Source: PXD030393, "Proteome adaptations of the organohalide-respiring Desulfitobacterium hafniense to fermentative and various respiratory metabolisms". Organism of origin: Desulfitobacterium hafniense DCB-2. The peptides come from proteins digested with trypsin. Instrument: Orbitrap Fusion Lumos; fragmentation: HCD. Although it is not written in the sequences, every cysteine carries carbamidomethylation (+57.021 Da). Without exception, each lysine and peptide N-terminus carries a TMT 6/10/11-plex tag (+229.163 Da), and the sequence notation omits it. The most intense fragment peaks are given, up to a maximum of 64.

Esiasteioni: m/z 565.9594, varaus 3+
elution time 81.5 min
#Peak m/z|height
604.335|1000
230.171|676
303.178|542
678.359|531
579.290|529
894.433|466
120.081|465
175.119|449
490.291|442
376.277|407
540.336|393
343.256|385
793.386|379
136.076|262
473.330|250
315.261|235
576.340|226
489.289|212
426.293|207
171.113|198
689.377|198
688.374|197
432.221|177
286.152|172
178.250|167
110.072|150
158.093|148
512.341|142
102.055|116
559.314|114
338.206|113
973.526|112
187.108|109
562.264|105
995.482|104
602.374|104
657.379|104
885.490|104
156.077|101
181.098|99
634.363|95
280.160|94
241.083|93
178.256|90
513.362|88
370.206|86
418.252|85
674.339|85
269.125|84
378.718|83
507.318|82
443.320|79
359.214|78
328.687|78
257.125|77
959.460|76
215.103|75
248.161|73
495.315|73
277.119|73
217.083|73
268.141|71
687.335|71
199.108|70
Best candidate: IM(+15.99)NPTTDVFEQR, 99%
Modifications: oxidation on M2
Formula: C70[13C]4H119N18[15N]O24S
Monoisotopic mass: 1694.8501 Da
Precursor error: +3.7 ppm
Share of listed intensity explained: 66%
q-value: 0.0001
Stretches of unproven order: none
Interpreted peaks:
b3: 604.335
whole tag: 230.171
y2: 303.178
y5: 678.359
y4: 579.290
y7: 894.433
immonium F: 120.081
y1: 175.119
b2: 490.291
b3-CH4SO: 540.336
b1: 343.256
y6: 793.386
a1: 315.261
a3: 576.340
b2-CH4SO: 426.293
int(PT-CO): 171.113
y3: 432.221
y2-NH3: 286.152
y1-NH3: 158.093
immonium E: 102.055
int(DV-CO): 187.108
y4-NH3: 562.264
y8: 995.482
int(PT-H2O): 181.098
int(DV): 215.103
int(FE): 277.119
int(TD): 217.083
int(PT): 199.108